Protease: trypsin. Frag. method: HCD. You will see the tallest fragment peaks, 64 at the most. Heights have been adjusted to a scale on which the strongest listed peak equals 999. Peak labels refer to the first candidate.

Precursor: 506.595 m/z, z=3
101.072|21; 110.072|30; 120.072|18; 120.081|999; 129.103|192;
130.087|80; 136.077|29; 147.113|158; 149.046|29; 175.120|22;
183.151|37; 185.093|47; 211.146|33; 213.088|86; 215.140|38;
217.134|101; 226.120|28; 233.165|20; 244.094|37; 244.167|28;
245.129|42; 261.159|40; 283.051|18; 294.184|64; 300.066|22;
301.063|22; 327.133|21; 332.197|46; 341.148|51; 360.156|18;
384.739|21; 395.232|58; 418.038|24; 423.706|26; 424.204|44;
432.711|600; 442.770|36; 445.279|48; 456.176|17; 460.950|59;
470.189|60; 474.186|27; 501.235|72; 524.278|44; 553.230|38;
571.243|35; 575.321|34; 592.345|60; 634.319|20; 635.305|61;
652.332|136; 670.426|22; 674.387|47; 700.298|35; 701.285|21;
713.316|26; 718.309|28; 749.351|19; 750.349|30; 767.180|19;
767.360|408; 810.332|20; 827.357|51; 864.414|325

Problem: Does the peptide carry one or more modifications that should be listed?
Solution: None to report.

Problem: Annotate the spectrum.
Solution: 101.072 immonium Q, 120.081 immonium F, 129.103 y1-H2O, 130.087 y1-NH3, 147.113 y1, 185.093 b3-NH3^2+, 261.159 y2, 327.133 internal PDN, 332.197 y3, 341.148 internal QDP, 445.279 y4, 456.176 internal QDPD, 470.189 internal EQDP, 501.235 b4, 575.321 y5-NH3, 592.345 y5, 674.387 y6-NH3, 713.316 b6, 810.332 b7-NH3, 827.357 b7

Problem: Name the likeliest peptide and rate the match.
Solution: KEQDPDNVFLANK
Assignment confidence: 99%
Looks chimeric with: FPDQETFK, charge 2, m/z 506.24; its peaks: 245.129 b2, 294.184 y2, 360.156 b3, 395.232 y3, 524.278 y4, 652.332 y5, 718.309 b6, 767.360 y6, 864.414 y7